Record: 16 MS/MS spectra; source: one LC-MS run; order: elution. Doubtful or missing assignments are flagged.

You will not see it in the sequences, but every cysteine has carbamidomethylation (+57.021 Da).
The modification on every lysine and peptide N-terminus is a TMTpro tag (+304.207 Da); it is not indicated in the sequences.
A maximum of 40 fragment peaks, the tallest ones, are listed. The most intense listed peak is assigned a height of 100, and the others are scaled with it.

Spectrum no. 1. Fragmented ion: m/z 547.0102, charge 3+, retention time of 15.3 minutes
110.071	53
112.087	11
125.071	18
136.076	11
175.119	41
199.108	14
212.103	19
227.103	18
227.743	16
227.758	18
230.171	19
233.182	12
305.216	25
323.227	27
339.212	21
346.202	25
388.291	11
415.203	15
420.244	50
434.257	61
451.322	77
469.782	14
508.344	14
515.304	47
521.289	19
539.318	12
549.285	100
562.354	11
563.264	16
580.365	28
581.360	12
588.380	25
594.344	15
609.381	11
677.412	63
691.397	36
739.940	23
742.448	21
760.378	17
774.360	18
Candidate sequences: no reliable match

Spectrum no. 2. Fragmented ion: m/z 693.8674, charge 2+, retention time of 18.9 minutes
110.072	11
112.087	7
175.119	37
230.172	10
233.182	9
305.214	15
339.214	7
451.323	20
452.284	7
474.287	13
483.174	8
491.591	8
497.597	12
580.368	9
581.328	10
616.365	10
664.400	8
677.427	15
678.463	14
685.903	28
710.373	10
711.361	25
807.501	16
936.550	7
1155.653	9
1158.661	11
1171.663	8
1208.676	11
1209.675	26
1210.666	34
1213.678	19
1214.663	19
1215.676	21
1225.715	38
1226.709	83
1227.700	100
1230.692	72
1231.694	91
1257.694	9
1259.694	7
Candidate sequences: no confident match

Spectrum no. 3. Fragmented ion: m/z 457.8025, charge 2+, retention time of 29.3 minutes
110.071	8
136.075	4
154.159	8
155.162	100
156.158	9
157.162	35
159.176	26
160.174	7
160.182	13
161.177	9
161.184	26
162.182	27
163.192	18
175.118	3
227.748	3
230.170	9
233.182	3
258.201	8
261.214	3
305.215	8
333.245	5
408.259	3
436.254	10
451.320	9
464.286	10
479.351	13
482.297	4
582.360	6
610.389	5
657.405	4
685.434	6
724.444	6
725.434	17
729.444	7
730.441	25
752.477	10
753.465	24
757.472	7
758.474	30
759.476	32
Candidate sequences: no confident match

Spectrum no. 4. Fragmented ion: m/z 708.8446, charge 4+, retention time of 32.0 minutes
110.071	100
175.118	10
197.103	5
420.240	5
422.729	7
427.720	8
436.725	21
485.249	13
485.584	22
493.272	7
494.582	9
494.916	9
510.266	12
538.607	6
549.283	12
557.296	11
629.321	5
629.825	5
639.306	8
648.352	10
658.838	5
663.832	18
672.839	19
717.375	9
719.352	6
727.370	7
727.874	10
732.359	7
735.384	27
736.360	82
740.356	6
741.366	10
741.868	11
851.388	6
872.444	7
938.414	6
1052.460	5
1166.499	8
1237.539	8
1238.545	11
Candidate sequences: no confident match

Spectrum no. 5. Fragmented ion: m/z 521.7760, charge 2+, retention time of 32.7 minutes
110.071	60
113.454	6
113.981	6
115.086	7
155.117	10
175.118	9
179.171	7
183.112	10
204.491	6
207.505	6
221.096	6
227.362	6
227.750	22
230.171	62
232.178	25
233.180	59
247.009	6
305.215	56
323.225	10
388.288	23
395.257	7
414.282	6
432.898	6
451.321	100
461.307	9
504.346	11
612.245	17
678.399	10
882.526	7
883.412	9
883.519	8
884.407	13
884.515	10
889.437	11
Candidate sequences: unknown

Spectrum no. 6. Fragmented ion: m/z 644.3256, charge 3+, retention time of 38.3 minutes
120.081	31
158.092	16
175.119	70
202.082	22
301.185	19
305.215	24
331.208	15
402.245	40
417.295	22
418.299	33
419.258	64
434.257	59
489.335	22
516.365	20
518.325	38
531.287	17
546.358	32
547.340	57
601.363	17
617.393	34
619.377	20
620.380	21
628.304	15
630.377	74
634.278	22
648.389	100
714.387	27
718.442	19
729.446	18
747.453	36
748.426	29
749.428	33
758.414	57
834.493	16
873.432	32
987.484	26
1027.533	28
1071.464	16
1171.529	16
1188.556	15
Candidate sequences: unknown

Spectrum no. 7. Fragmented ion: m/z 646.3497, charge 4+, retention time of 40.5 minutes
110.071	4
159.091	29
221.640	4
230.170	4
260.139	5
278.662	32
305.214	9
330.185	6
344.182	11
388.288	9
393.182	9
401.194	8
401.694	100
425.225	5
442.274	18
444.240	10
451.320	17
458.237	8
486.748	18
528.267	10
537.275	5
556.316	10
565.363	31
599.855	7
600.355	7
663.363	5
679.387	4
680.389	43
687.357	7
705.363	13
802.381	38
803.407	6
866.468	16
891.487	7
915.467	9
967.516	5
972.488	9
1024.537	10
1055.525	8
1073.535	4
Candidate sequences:
  YLHVRPQPLAGEDPPAYQAR 55%
  none of these 45%
Matched peaks:
110.071	4	immonium H
159.091	29	unassigned
221.640	4	unassigned
230.170	4	unassigned
260.139	5	unassigned
278.662	32	unassigned
305.214	9	intact tag
330.185	6	unassigned
344.182	11	unassigned
388.288	9	unassigned
393.182	9	unassigned
401.194	8	unassigned
401.694	100	unassigned
425.225	5	unassigned
442.274	18	unassigned
444.240	10	unassigned
451.320	17	unassigned
458.237	8	unassigned
486.748	18	unassigned
528.267	10	unassigned
537.275	5	y4
556.316	10	unassigned
565.363	31	unassigned
599.855	7	b7 2+
600.355	7	b7 2+ isotope
663.363	5	unassigned
679.387	4	unassigned
680.389	43	unassigned
687.357	7	unassigned
705.363	13	y6
802.381	38	unassigned
803.407	6	unassigned
866.468	16	unassigned
891.487	7	unassigned
915.467	9	unassigned
967.516	5	unassigned
972.488	9	unassigned
1024.537	10	unassigned
1055.525	8	unassigned
1073.535	4	unassigned
Likely co-fragmented peptide: HNMDIGTWDNK (3+), giving 451.320 [y1], 556.316 [b2], 565.363 [y2], 680.389 [y3], 687.357 [b3], 802.381 [b4], 866.468 [y4], 915.467 [b5], 967.516 [y5], 972.488 [b6], 1024.537 [y6], 1073.535 [b7]

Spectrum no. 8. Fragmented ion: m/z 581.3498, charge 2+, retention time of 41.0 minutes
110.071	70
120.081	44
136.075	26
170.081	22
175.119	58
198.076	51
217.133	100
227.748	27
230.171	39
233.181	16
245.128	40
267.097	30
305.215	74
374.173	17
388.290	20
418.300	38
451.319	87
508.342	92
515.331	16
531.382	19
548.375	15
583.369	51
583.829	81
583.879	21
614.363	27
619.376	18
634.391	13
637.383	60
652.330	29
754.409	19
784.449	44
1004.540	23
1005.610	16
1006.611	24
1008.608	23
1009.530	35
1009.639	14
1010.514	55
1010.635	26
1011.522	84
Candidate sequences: none found

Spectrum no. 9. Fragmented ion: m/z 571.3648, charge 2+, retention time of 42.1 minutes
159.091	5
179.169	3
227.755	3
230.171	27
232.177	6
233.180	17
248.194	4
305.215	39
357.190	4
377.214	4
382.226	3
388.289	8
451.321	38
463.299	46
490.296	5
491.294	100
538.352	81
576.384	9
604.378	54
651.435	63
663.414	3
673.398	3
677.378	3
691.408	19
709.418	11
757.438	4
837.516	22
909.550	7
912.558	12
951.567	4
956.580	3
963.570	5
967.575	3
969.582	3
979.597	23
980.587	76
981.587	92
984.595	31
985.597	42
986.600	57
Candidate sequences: no confident match

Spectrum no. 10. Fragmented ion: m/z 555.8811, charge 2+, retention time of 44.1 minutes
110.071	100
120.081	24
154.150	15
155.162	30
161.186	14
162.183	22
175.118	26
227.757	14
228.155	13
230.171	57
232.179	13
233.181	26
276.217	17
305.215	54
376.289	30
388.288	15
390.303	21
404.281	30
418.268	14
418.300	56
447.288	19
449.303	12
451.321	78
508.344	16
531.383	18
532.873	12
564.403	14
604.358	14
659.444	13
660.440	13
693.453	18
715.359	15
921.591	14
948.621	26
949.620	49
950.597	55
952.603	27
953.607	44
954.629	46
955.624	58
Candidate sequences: no reliable match

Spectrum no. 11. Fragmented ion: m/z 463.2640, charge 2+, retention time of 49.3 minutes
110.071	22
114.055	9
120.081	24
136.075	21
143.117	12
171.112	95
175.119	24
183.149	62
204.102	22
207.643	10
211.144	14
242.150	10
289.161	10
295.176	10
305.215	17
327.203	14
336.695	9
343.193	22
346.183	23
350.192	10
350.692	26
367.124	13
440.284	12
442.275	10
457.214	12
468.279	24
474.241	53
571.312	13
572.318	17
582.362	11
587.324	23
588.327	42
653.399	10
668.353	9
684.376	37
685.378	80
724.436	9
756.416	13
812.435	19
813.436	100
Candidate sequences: not identified

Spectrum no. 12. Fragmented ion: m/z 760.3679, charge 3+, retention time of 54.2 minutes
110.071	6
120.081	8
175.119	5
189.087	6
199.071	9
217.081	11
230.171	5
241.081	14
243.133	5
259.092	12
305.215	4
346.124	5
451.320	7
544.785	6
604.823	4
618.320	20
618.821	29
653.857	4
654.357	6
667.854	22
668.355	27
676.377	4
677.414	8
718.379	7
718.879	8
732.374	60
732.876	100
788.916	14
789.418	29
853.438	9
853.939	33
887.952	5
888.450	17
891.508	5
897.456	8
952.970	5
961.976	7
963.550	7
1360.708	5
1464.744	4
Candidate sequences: no confident match

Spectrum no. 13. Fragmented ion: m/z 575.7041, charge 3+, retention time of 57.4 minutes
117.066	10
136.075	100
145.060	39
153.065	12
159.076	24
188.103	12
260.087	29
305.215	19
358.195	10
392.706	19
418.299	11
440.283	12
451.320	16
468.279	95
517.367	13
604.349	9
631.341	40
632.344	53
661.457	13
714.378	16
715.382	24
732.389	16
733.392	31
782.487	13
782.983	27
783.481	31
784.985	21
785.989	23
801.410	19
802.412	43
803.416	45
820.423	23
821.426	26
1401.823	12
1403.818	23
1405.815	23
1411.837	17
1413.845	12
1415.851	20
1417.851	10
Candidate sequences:
  LVLYDRPLK 40%
  none of these 60%
Matched peaks:
117.066	10	unassigned
136.075	100	immonium Y
145.060	39	unassigned
153.065	12	unassigned
159.076	24	unassigned
188.103	12	unassigned
260.087	29	unassigned
305.215	19	intact tag
358.195	10	unassigned
392.706	19	unassigned
418.299	11	b1
440.283	12	unassigned
451.320	16	y1
468.279	95	unassigned
517.367	13	b2
604.349	9	unassigned
631.341	40	unassigned
632.344	53	unassigned
661.457	13	y3
714.378	16	unassigned
715.382	24	unassigned
732.389	16	unassigned
733.392	31	unassigned
782.487	13	unassigned
782.983	27	unassigned
783.481	31	unassigned
784.985	21	unassigned
785.989	23	unassigned
801.410	19	unassigned
802.412	43	unassigned
803.416	45	unassigned
820.423	23	unassigned
821.426	26	unassigned
1401.823	12	unassigned
1403.818	23	unassigned
1405.815	23	unassigned
1411.837	17	unassigned
1413.845	12	unassigned
1415.851	20	unassigned
1417.851	10	unassigned

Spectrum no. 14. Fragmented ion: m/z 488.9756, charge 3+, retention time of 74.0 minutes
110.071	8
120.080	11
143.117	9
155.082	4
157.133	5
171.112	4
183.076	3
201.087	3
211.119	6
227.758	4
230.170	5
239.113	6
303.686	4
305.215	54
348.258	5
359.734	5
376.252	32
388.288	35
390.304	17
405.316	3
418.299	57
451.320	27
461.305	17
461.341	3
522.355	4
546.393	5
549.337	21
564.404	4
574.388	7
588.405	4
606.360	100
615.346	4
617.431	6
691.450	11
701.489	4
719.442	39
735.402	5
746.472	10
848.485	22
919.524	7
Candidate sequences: unknown

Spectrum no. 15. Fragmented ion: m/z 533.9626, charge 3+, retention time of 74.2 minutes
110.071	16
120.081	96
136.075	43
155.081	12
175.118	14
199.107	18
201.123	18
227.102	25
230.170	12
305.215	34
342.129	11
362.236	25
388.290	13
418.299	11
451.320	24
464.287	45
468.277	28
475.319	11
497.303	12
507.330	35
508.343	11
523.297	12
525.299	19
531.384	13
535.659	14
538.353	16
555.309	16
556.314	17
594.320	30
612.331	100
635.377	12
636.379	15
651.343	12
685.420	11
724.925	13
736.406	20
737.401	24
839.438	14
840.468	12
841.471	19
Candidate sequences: none found

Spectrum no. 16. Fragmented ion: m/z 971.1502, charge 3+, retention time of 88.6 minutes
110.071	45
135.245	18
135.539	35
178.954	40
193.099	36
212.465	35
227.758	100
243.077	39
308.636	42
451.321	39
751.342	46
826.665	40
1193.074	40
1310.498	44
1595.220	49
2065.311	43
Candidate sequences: not identified

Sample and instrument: The sample is from Homo sapiens. Conditions of this sample: material: cells. The protein sample was treated with trypsin for digestion. For these spectra the fragmentation method was HCD.